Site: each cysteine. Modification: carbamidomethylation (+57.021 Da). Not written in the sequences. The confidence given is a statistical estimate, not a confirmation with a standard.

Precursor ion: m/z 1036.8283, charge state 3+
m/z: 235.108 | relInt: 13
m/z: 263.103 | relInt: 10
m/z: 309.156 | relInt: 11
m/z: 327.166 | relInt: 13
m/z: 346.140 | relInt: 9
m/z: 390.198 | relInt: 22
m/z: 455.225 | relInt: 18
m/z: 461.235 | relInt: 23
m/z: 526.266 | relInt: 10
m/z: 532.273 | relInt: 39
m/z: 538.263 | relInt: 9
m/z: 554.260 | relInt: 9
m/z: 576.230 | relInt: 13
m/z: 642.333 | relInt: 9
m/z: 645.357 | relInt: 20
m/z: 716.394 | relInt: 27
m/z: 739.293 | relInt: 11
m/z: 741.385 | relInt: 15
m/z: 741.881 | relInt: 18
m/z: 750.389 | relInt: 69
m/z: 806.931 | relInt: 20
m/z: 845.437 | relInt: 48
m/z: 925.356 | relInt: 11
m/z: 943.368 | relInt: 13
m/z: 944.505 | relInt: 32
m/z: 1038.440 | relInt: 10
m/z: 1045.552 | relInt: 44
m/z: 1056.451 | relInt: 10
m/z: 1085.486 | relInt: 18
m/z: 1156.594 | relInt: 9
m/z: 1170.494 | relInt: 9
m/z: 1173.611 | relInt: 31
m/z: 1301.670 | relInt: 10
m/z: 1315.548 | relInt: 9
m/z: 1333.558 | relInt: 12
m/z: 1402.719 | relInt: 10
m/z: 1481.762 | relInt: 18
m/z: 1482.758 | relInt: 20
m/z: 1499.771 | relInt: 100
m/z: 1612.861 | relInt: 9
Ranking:
- DFTETYGELGGYYLPTQQTVEAIAAGGEK - 99%
Modifications: none; Mass error: +0.6 ppm; Share of listed intensity explained: 94%; Protein match: Slr1900 protein (slr1900, P73328); Protein positions: 205-233; Protein's organism: Synechocystis sp.; Measured neutral mass: 3107.463 Da; Order not fixed by the main ion series: D1-F2, T3-E8, G26-K29
Ions assigned: 235.108 -> a2; 263.103 -> b2; 309.156 -> PTQ-H2O internal; 327.166 -> PTQ internal; 346.140 -> b3-H2O; 390.198 -> y4; 455.225 -> PTQQ internal; 461.235 -> y5; 532.273 -> y6; 576.230 -> b5-H2O; 642.333 -> y13-H2O++; 645.357 -> y7; 716.394 -> y8; 739.293 -> b6-H2O; 741.385 -> y15-H2O++; 741.881 -> y15-NH3++; 750.389 -> y15++; 806.931 -> y16++; 845.437 -> y9; 925.356 -> b8-H2O; 943.368 -> b8; 944.505 -> y10; 1038.440 -> b9-H2O; 1045.552 -> y11; 1056.451 -> b9; 1156.594 -> y12-NH3; 1170.494 -> b11; 1173.611 -> y12; 1301.670 -> y13; 1315.548 -> b12-H2O; 1333.558 -> b12; 1402.719 -> y14; 1481.762 -> y15-H2O; 1482.758 -> y15-H2O M+1; 1499.771 -> y15; 1612.861 -> y16

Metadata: Taxon: Synechocystis sp. PCC 6803 substr. GT-I. Sample details: strain: PCC 6803 substrain GT-I; material: cells; medium: BG-11; setting: turbidostat photobioreactor, artificial day-night light regime, 7% CO2. Enzyme used for proteolysis: trypsin. Acquisition details: instrument Q Exactive HF, fragmentation HCD.